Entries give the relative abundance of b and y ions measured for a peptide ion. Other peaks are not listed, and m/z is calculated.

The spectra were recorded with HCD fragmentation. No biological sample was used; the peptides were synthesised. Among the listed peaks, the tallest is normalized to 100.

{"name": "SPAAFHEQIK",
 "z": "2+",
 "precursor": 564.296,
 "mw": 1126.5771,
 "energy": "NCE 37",
 "ms2": {"147.11": [56, "y1"], "185.09": [100, "b2"], "256.13": [88, "b3"], "260.20": [23, "y2"], "327.17": [33, "b4"], "327.68": [14, "y5++"], "388.26": [23, "y3"], "401.22": [12, "y6++"], "434.70": [8, "b8++"], "436.73": [12, "y7++"], "472.25": [21, "y8++"], "474.23": [7, "b5"], "517.30": [49, "y4"], "520.78": [53, "y9++"], "611.29": [9, "b6"], "654.36": [78, "y5"], "740.34": [12, "b7"], "801.43": [72, "y6"], "868.39": [17, "b8"], "872.46": [78, "y7"], "943.50": [78, "y8"], "981.48": [3, "b9"], "1040.55": [7, "y9"]}}

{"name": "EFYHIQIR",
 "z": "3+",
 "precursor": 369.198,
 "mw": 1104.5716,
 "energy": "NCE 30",
 "ms2": {"175.12": [35, "y1"], "288.20": [18, "y2"], "333.71": [100, "y5++"], "415.24": [34, "y6++"], "416.26": [42, "y3"], "488.77": [2, "y7++"], "529.35": [92, "y4"], "666.40": [17, "y5"]}}

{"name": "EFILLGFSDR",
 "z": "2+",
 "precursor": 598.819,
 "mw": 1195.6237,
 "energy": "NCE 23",
 "ms2": {"175.12": [1, "y1"], "277.12": [22, "b2"], "290.15": [1, "y2"], "377.18": [9, "y3"], "390.20": [22, "b3"], "404.22": [3, "y7++"], "460.76": [6, "y8++"], "503.29": [20, "b4"], "524.25": [11, "y4"], "581.27": [100, "y5"], "616.37": [15, "b5"], "673.39": [3, "b6"], "694.35": [47, "y6"], "807.44": [35, "y7"], "820.46": [1, "b7"], "920.52": [16, "y8"]}}

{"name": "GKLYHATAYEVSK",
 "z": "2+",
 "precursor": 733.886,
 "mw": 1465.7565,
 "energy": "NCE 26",
 "ms2": {"147.11": [39, "y1"], "186.12": [41, "b2"], "234.14": [74, "y2"], "299.21": [27, "b3"], "333.21": [26, "y3"], "462.27": [32, "b4"], "503.26": [19, "b9++"], "567.78": [29, "b10++"], "584.79": [31, "y10++"], "599.33": [51, "b5"], "617.32": [37, "b11++"], "641.33": [53, "y11++"], "660.83": [19, "b12++"], "670.37": [27, "b6"], "797.40": [30, "y7"], "868.44": [54, "y8"], "1005.52": [100, "b9"], "1134.56": [24, "b10"], "1168.56": [34, "y10"], "1233.63": [49, "b11"], "1320.66": [16, "b12"]}}

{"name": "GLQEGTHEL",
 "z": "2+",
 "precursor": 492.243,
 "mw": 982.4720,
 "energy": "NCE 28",
 "ms2": {"132.10": [27, "y1"], "171.11": [92, "b2"], "299.17": [32, "b3"], "407.19": [51, "y7++"], "499.25": [19, "y4"], "556.27": [99, "y5"], "685.32": [100, "y6"], "813.37": [60, "y7"]}}